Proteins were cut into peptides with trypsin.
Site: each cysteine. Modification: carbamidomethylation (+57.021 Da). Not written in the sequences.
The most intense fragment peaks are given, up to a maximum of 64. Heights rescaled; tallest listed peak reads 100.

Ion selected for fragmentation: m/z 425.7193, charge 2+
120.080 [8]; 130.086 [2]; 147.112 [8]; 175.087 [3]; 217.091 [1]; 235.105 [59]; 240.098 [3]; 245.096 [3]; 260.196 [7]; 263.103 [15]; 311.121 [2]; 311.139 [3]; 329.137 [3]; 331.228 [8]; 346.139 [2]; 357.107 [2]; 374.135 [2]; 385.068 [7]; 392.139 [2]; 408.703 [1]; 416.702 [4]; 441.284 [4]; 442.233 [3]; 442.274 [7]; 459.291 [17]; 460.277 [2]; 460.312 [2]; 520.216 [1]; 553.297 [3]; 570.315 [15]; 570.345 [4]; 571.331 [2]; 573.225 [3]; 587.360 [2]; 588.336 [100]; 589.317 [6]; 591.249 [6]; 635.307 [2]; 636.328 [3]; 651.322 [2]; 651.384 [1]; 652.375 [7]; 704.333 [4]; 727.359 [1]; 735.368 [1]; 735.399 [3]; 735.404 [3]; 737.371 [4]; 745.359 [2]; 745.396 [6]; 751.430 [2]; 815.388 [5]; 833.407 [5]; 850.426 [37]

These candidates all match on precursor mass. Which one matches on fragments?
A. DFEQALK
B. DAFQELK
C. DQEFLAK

The answer is A, DFEQALK.

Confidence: 99%
Labelled peaks: 588.336 y5; 235.105 a2; 850.426 prec; 459.291 y4; 263.103 b2; 570.315 y5-H2O; 331.228 y3; 147.112 y1; 120.080 imm F; 442.274 y4-NH3; 260.196 y2; 591.249 b5; 441.284 y4-H2O; 704.333 b6; 245.096 b2-H2O; 573.225 b5-H2O; 735.404 y6; 374.135 b3-H2O; 392.139 b3; 130.086 y1-NH3